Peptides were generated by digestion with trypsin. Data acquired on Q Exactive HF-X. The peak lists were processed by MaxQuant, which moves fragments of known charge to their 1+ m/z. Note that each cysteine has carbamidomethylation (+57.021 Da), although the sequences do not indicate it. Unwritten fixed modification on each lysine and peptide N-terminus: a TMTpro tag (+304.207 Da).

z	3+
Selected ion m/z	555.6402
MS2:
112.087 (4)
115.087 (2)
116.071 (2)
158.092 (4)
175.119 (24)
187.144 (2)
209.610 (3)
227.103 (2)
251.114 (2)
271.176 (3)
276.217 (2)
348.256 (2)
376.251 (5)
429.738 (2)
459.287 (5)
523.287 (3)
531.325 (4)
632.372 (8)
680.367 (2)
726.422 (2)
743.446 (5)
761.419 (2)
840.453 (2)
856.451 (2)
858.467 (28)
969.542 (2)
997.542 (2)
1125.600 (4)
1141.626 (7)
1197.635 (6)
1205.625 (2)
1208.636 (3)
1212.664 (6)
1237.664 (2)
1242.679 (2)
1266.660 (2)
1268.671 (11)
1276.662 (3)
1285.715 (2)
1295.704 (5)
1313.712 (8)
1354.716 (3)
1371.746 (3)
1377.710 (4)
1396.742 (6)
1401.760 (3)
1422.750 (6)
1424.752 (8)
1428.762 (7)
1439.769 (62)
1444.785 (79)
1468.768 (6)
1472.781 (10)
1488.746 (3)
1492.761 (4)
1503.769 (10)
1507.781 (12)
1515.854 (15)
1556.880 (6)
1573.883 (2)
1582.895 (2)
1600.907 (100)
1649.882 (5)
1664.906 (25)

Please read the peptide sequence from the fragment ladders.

Neutral precursor mass: 1663.899 Da, from m/z 555.6402 at charge 3+.

The y series is read from the C-terminus and starts from water plus a proton (19.018):
y1 175.119: +156.101 = R
y 531.325: +356.206 = an unassigned stretch
y 632.372: +101.047 = T
y 761.419: +129.047 = E
y 858.467: +97.048 = P
How far from the last y ion to MH+? 806.44 = an unassigned stretch

b-ion series, N-terminus onward, starting at 1.007 (a proton):
b1 376.251: +375.244 = A with the terminal +304.21
b2 523.287: +147.036 = M(+15.99)
b 1205.625: +682.338 = an unassigned stretch
b 1276.662: +71.037 = A
b 1377.710: +101.048 = T
From the last b ion to the whole peptide (MH+ - H2O): 269.19 = tentatively L/I + R, order unknown

Given the precursor mass, the b ion at 523.287 and the y ion at 858.467 break bonds that are 284.16 apart: tentatively Q + R, order unknown
Given the precursor mass, the b ion at 1205.625 and the y ion at 531.325 break bonds that are 71.04 apart: A
Given the precursor mass, the b ion at 1377.710 and the y ion at 175.119 break bonds that are 113.08 apart: L/I

Reading, N- to C-terminus: AM[+15.9949]{284.16}PETAATLR (unresolved stretches are given as masses). Read L as L or I.

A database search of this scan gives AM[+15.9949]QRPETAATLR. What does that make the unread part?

The gap of 284.16 is QR, calculated 284.160.
Calculated mass 1663.900 Da; observed 1663.899 Da.

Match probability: 99%
Matched peaks: [(112.087, "imm(R-NH3)"), (158.092, "y(1)-NH3"), (175.119, "y(1)"), (271.176, "y(2)-NH3"), (348.256, "a(1)"), (376.251, "b(1)"), (429.738, "y(8)++"), (459.287, "b(2)-CH4SO"), (523.287, "b(2)"), (531.325, "y(5)"), (632.372, "y(6)"), (743.446, "b(4)-CH4SO"), (761.419, "y(7)"), (840.453, "y(8)-H2O"), (858.467, "y(8)"), (969.542, "b(6)-CH4SO"), (997.542, "y(9)-NH3"), (1125.600, "y(10)-NH3"), (1141.626, "b(8)-CH4SO"), (1205.625, "b(8)"), (1212.664, "b(9)-CH4SO"), (1276.662, "b(9)"), (1313.712, "b(10)-CH4SO"), (1377.710, "b(10)"), (1472.781, "b(11)-H2O"), (1664.906, "precursor")]